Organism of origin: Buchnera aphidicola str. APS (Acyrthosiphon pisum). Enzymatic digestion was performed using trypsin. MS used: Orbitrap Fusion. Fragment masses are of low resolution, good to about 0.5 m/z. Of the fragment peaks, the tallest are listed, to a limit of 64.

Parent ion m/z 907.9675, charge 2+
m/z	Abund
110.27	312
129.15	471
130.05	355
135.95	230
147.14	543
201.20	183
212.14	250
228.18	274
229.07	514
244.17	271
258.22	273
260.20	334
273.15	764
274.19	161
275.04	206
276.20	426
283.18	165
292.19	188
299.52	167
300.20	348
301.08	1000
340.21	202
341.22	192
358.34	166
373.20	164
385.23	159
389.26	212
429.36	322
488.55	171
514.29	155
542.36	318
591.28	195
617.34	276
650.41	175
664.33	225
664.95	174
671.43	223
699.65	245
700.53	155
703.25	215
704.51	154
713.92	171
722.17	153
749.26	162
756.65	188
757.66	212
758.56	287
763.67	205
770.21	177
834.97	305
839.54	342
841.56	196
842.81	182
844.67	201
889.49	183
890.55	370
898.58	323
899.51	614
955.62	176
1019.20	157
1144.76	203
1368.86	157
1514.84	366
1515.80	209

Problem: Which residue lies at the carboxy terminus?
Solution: K, lysine.

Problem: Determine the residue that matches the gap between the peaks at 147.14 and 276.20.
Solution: The match is glutamate (E): gap 129.06, residue mass 129.04.

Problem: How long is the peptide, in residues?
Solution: 16 residues long.

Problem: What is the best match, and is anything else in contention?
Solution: HYGALEGLNKDEVIEK - almost certain, 99%

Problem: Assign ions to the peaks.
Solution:
- y1+, 147.14
- y2+, 276.20
- y3+, 389.26
- y5+, 617.34
- y10+, 1144.76
- y14+, 1514.84
- y15++, 839.54
- b2+, 301.08
- b4+, 429.36
- b5+, 542.36
- b6+, 671.43
- b8+, 841.56
- b9+, 955.62
- b12++, 664.33
- b13++, 713.92
- b15++, 834.97
- y1-H2O+, 129.15
- y2-H2O+, 258.22
- y12-H2O+, 1368.86
- b2-H2O+, 283.18
- b3-H2O+, 340.21
- a2+, 273.15
- a5+, 514.29
- p-H2O++, 898.58
- y14+ M+1, 1515.80

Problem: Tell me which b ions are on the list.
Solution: b2, b4, b5, b6, b8, b9, b12, b13 and b15.

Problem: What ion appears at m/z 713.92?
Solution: Identity of m/z 713.92: b13++ - the first 13 residues (HYGALEGLNKDEV), charge 2+.